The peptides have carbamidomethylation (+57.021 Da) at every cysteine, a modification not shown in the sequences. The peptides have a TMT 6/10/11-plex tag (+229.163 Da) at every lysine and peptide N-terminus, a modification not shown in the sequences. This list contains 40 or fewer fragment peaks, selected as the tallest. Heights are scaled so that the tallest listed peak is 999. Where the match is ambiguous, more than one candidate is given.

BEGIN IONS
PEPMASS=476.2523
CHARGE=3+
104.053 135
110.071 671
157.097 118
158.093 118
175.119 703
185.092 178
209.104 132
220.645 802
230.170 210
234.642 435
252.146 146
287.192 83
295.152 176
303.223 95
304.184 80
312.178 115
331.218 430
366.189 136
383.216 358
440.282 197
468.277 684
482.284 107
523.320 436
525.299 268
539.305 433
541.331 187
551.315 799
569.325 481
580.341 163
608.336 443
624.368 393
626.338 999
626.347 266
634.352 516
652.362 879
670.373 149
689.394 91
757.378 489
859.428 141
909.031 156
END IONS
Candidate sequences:
#1 THTTMSGVAHR [99%]
Mods: only the fixed ones; Chemical formula: C56[13C]4H100N19[15N]O18S; Calculated mass: 1425.7350 Da; Protein: Propionyl-CoA carboxylase beta chain, mitochondrial (PCCB, P05166)
Assignments:
- 626.338: y(6)
- 652.362: b(4)-18
- 551.315: b(3)-18
- 175.119: y(1)
- 468.277: b(2)
- 110.071: imm(H)
- 757.378: y(7)
- 569.325: b(3)
- 234.642: b(2)^2
- 539.305: y(5)
- 331.218: b(1)
- 383.216: y(3)
- 230.170: cleaved tag
- 440.282: a(2)
- 541.331: a(3)
- 295.152: y(2)-17
- 670.373: b(4)
- 366.189: y(3)-17
- 104.053: imm(M)
- 209.104: int AH
- 158.093: y(1)-17
- 157.097: int GV
- 312.178: y(2)
- 482.284: y(4)
- 303.223: a(1)

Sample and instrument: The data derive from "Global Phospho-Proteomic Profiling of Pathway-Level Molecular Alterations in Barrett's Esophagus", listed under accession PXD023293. The sample is from Homo sapiens. Recorded for this sample: material: esophageal biopsy; multiplexed: Barrett's esophagus, paired adjacent normal and non-Barrett's control biopsies. Proteolysis was carried out with trypsin. Acquisition was done on Q Exactive HF-X. Peaks come from MaxQuant's processed lists, in which most multiply charged fragments are given as 1+.